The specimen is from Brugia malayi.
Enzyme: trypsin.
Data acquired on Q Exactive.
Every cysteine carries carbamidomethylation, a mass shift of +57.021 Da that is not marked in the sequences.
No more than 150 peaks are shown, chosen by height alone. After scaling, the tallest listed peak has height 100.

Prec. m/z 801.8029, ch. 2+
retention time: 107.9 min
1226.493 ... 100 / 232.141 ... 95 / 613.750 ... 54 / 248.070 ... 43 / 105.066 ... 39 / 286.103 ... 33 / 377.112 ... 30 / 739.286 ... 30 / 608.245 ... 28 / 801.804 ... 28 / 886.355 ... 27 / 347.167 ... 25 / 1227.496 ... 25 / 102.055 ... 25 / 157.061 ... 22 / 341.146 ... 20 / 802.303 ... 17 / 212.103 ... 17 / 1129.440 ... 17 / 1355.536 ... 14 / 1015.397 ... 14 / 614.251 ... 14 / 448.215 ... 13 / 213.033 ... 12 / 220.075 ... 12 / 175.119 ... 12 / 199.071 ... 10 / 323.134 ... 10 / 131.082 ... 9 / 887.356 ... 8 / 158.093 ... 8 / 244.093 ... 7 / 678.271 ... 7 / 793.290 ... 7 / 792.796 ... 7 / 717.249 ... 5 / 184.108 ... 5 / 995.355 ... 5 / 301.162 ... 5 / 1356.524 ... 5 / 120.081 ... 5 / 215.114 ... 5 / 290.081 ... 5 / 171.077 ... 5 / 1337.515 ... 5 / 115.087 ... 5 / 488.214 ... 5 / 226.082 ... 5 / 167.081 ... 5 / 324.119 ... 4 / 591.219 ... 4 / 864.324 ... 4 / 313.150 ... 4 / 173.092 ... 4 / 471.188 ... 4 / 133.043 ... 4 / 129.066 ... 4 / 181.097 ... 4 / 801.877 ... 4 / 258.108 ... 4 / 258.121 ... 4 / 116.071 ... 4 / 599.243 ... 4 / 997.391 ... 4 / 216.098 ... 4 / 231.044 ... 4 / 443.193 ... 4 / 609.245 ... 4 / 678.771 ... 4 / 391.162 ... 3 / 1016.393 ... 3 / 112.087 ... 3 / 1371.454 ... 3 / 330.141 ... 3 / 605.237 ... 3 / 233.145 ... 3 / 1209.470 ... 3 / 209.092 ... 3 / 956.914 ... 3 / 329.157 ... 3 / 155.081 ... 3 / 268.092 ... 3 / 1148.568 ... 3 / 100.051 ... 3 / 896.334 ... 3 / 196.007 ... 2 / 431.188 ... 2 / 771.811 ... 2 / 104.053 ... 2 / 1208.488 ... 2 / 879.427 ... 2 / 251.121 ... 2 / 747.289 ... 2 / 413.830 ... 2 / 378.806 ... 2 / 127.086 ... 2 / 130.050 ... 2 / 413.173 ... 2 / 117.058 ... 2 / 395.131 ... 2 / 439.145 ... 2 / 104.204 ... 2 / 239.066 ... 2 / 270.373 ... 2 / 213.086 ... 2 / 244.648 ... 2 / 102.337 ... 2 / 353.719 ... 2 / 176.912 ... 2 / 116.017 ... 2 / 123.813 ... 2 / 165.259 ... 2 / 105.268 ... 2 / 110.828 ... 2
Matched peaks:
- y1, 175.119
- y2, 232.141
- y3, 347.167
- y4, 448.215
- y5, 608.245
- y6, 739.286
- y7, 886.355
- y8, 1015.397
- y9, 1129.440
- y10, 1226.493
- y10^2+, 613.750
- y11, 1355.536
- y11^2+, 678.271
- b2, 248.070
- b3, 377.112
- b6, 717.249
- b7, 864.324
- b8, 995.355
- b11, 1371.454
- y1-17, 158.093
- y2-17, 215.114
- y3-18, 329.157
- y3-17, 330.141
- y4-17, 431.188
- y5-17, 591.219
- y8-18, 997.391
- y10-18, 1208.488
- y10-17, 1209.470
- y10-17^2+, 605.237
- y11-18, 1337.515
- a2, 220.075
- precursor-18^2+, 792.796
- precursor-17^2+, 793.290
- precursor^2+, 801.804
- int. PN-28, 184.108
- int. PN, 212.103
- int. NE-28, 216.098
- int. NE-18, 226.082
- int. NE, 244.093
- int. CE, 290.081
- int. EPN-18, 323.134
- int. EPN, 341.146
- int. NEF, 391.162
- int. FMC, 439.145
- int. PNEF, 488.214
- immonium E, 102.055
- immonium M, 104.053
- immonium R-17, 112.087
- immonium F, 120.081
- immonium C(cam), 133.043
- y2 isotope, 233.145
- y5 isotope, 609.245
- y10^2+ isotope, 614.251
- y11^2+ isotope, 678.771
- precursor^2+ isotope, 802.303
- y7 isotope, 887.356
- y8 isotope, 1016.393
- y10 isotope, 1227.496
Leading candidate: SCEPNEFMCTN[Deamidated]GR (very high)
Modifications: deamidation on N11
Formula: C62H95N19O25S3
Intensity explained: 75%
Bonds covered: 11 of 12
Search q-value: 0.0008
Neutral mass: 1601.591 Da
Stretches of unproven order: S1-C2